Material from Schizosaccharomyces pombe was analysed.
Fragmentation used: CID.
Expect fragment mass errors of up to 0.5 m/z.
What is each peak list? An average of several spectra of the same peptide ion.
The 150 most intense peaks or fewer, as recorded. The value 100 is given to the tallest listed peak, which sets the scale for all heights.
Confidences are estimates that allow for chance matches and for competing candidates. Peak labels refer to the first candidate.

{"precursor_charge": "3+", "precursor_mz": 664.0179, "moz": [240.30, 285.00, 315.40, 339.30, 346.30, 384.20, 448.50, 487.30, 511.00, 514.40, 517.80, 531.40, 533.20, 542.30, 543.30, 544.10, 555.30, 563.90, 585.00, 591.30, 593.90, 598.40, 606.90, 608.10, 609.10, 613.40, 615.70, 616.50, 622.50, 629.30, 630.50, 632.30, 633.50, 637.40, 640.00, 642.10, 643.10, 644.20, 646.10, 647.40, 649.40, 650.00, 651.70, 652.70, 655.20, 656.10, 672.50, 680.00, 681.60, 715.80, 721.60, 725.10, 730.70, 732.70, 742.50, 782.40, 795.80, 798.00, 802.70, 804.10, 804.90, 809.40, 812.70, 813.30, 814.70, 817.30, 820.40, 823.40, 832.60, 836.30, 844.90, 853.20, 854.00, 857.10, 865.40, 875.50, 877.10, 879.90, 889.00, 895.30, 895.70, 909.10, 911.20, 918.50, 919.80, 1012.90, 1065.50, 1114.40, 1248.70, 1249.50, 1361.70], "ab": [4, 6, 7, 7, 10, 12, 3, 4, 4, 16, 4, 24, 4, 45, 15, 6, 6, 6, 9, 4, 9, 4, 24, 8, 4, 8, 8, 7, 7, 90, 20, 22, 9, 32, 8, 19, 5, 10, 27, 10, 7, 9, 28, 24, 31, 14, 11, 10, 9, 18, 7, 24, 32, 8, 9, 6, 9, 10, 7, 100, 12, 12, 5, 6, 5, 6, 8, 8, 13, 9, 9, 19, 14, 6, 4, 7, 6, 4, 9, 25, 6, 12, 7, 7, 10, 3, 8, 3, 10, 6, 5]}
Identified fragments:
285.00 b3+
346.30 y3+
384.20 b4+
531.40 b5+
542.30 y5+
543.30 y5+ 13C
629.30 y6+
632.30 b6+
672.50 b13-H2O++
680.00 y13++
681.60 b13++
715.80 b14-H2O++
725.10 b14++
730.70 y14++
742.50 y7+
804.10 y15++
1248.70 b12+
1249.50 b12+ 13C
1361.70 b13+
ID: GNLVFTPDGFSILSPVGNR 0.99
Modifications: none
Formula: C90H140N24O27
Theoretical neutral mass: 1989.0320 Da
Intensity explained: 39%